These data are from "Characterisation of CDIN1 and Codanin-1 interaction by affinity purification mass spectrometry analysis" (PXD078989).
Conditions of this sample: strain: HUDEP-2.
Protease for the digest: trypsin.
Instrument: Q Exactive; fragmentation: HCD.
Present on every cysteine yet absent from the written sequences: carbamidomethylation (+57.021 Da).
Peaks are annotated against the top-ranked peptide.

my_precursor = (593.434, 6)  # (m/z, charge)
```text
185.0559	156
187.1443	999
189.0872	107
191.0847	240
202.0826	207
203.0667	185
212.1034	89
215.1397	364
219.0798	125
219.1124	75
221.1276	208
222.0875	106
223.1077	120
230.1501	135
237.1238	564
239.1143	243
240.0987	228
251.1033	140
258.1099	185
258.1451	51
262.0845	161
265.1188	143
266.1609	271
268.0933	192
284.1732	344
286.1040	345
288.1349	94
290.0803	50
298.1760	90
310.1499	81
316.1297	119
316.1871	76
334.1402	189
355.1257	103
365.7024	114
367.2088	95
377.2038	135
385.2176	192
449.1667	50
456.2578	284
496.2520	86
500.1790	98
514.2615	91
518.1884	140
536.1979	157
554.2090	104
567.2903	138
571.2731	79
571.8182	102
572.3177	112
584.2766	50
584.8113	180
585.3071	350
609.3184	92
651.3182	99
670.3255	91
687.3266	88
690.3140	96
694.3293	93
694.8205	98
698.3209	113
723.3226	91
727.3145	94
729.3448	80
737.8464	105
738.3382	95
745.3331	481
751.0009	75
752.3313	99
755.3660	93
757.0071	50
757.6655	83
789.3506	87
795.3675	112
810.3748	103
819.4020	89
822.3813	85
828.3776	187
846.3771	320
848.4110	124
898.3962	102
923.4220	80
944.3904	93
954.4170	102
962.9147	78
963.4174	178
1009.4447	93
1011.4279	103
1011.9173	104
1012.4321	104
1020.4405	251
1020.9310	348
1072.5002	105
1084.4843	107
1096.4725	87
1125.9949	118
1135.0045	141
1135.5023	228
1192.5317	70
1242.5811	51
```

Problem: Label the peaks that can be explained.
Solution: 284.1732 y2 +HK, 385.2176 y3 +T, 456.2578 y4 +A, 585.3071 y5 +E, 745.3331 y6 +C, 846.3771 y7 +T, 1009.4447 y8 +Y, 1096.4725 y9 +S, 752.3313 y12(2+) +RHN, 898.3962 y14(2+) +YE, 962.9147 y15(2+) +E, 1020.4405 y16(2+) +D, 1084.4843 y17(2+) +K, 723.3226 y17(3+), 1135.0045 y18(2+) +T, 757.0071 y18(3+), 828.3776 y20(3+) +TL, 203.0667 b2 +DS, 554.2090 b5 +TYS, 266.1609 y2-18, 367.2088 y3-18, 567.2903 y5-18, 727.3145 y6-18, 954.4170 y15-17(2+), 1011.4279 y16-18(2+), 1011.9173 y16-17(2+), 1125.9949 y18-18(2+), 185.0559 b2-18, 286.1040 b3-18, 449.1667 b4-18, 536.1979 b5-18, 298.1760 internal-TLT-18, 310.1499 internal-ATH, 316.1871 internal-TLT, 963.4174 y15(2+) isotope, 1135.5023 y18(2+) isotope

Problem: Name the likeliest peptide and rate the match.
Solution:
1. DSTYSMSSTLTLTKDEYERHNSYTCEATHK, 99%

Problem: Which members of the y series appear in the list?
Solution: y2, y3, y4, y5, y6, y7, y8, y9, y12, y14, y15, y16, y17, y18 and y20.

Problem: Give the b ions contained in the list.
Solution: b2 and b5.

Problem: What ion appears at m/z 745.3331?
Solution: m/z 745.3331 is identified as y6, representing the last 6 residues (CEATHK), charge 1+.